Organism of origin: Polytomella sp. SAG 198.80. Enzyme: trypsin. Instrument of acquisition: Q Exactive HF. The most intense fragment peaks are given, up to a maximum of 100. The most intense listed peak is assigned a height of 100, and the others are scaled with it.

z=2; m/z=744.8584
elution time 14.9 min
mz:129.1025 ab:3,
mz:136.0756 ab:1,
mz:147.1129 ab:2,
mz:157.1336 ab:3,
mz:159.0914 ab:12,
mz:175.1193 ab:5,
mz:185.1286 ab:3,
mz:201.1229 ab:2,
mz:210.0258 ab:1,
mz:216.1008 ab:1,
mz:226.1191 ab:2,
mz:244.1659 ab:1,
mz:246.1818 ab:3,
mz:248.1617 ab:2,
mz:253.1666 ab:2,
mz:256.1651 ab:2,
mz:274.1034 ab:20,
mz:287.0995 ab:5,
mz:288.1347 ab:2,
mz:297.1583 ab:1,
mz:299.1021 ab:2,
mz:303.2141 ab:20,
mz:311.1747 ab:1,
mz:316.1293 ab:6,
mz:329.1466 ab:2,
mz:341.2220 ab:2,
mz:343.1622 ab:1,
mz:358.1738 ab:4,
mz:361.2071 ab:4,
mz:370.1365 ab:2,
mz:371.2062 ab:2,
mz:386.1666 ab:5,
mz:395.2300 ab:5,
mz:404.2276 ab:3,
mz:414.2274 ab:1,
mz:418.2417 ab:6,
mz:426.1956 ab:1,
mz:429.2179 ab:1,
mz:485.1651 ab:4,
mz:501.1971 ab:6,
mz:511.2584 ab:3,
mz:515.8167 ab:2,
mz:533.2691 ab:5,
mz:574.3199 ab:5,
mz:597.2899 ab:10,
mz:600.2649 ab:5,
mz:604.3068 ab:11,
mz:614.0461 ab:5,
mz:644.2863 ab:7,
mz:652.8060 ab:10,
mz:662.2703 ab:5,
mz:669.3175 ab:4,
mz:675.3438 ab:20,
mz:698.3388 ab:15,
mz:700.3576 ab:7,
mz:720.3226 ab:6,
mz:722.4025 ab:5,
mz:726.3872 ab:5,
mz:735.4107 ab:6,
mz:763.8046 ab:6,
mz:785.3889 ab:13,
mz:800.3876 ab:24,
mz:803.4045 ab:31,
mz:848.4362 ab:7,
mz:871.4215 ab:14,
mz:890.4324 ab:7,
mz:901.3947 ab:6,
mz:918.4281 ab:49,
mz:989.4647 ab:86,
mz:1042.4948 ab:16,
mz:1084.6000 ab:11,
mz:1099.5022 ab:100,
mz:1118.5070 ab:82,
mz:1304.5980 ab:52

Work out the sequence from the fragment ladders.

Precursor m/z = 744.8584, charge = 2+, neutral mass = 1487.702 Da.

y series, read from the C-terminus, beginning at water plus a proton (19.018):
y1 175.1193: +156.1015 = R
y2 303.2141: +128.0948 = K
y3 418.2417: +115.0276 = D
y4 533.2691: +115.0274 = D
y5 604.3068: +71.0377 = A
y6 675.3438: +71.0370 = A
y7 803.4045: +128.0607 = Q
y8 918.4281: +115.0236 = D
y9 989.4647: +71.0366 = A
y10 1118.5070: +129.0423 = E
y11 1304.5980: +186.0910 = W
Step from the last y ion to MH+: 184.11 = tentatively A + L/I, order unknown

The b series is read from the N-terminus and starts from a proton (1.007):
b2 185.1286: +184.1213 = tentatively A + L/I, order unknown
b3 371.2062: +186.0776 = W

So far the sequence reads [184.1213]WEADQAADDKR, with masses in place of the unread parts.

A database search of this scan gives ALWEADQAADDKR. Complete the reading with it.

AL weighs 184.121, for the gap of 184.1213.
Calculated mass 1487.700 Da; observed 1487.702 Da.

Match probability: 0.99
Peak identities:
175.12	y1
303.21	y2
418.24	y3
533.27	y4
604.31	y5
675.34	y6
803.40	y7
918.43	y8
989.46	y9
1118.51	y10
1304.60	y11
185.13	b2
371.21	b3
785.39	y7-H2O
901.39	y8-NH3
644.29	y11-NH3 2+
157.13	a2
288.13	internal WE-CO
316.13	internal WE
386.17	internal ADQA
159.09	immonium W